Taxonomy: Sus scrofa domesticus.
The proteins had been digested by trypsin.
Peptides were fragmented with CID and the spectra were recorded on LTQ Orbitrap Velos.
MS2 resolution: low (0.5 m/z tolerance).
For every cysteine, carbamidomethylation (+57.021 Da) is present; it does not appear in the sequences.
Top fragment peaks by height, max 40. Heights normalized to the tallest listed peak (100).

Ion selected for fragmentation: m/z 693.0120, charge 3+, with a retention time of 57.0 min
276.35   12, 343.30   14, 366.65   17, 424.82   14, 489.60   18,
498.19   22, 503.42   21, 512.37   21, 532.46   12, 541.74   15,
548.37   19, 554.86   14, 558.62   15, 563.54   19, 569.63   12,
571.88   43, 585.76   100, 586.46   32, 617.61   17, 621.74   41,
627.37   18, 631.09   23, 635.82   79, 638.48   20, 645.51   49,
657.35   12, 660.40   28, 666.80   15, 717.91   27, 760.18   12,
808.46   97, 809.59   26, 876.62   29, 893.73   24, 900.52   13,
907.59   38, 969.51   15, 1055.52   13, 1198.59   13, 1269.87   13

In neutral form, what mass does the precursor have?
Take the m/z, subtract 1.00728, multiply what remains by 3, and you get 2076.014 Da.

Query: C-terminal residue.
Lysine, symbol K.

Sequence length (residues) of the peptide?
16 residues.

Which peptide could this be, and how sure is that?
1. SGFHRYQFFVYLQQEK - almost certain

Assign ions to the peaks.
585.76,b9^2
808.46,y6
645.51,y5
907.59,y7
876.62,b7
809.59,y6 13C
893.73,y13^2
512.37,b8^2
503.42,b8-H2O^2
1269.87,b10
276.35,y2
532.46,y4

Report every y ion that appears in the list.
y2, y4, y5, y6, y7 and y13.

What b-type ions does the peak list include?
b7, b8, b9 and b10.

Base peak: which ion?
The ion at m/z 585.76 is b9^2, corresponding to the first 9 residues (SGFHRYQFF), charge 2+.

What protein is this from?
Phosphatidylethanolamine binding protein 4 (PEBP4, A0A4X1VEI0), residues 233 to 248 (other genes whose proteins hold it: 1).